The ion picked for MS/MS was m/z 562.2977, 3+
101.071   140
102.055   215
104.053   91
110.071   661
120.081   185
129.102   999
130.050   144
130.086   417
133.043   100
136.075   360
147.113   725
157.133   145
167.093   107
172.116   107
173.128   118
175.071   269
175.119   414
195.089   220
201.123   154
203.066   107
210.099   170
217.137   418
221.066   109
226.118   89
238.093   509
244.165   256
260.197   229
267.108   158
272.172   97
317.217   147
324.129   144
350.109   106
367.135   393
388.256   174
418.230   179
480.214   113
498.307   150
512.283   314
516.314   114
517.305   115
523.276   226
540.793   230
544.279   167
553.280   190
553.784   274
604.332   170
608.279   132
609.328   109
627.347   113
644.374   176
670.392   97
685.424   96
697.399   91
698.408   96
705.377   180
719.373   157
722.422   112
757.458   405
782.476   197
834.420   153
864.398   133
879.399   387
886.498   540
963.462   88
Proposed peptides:
1. KAPAGPSLEETSVSSPK: 99%
Modifications: none
Molecular formula: C72H121N19O27
Calculated mass: 1683.8679 Da
Precursor mass error: +2.0 ppm
Bonds covered: 8 of 16
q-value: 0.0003
Protein: HEAT repeat-containing protein 6 (HEATR6, Q6AI08)
Residues: 629-645
Protein's organism: Homo sapiens
Precursor neutral mass: 1683.871 Da
Residues the ladder does not order: K1-S7, S12-V13
Fragment ions:
147.113,y1
244.165,y2
418.230,y4
604.332,y6
705.377,y7
834.420,y8
963.462,y9
609.328,b7
722.422,b8
129.102,y1-H2O
130.086,y1-NH3
102.055,imm(E)

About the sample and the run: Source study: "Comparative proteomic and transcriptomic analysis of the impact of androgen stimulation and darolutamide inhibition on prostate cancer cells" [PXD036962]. Organism: Homo sapiens. The protease used was trypsin. The spectra come from Q Exactive Plus, and fragmentation was by HCD.